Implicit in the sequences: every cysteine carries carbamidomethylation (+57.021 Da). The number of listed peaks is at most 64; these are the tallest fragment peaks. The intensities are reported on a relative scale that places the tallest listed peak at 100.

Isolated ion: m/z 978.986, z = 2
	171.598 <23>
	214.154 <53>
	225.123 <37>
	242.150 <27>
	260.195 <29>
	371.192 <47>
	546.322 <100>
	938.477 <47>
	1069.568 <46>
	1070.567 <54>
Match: QLEQEM[Oxidation]LSGHIEGQTLK [90%]
Mods: oxidation on M6
Monoisotopic mass: 1955.9622 Da
Matched intensity: 85%
Cleavages seen: 5 of 16
Residues the ladder does not order: Q1-L2, Q4-L7, S8-E12, G13-T15, L16-K17
Labelled peaks: 214.154 = a(2)+, 225.123 = b(2)-NH3+, 242.150 = b(2)+, 260.195 = y(2)+, 371.192 = b(3)+, 546.322 = y(5)+, 1069.568 = y(10)+, 1070.567 = y(10)+ iso1

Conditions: Experimental condition: organism: Trichodesmium; material: colonies of mixed morphology; setting: open ocean surface, subtropical Atlantic; extract: SDS protein extract, tryptic digest. Peptides were generated by digestion with trypsin. Spectra were acquired on Q Exactive HF.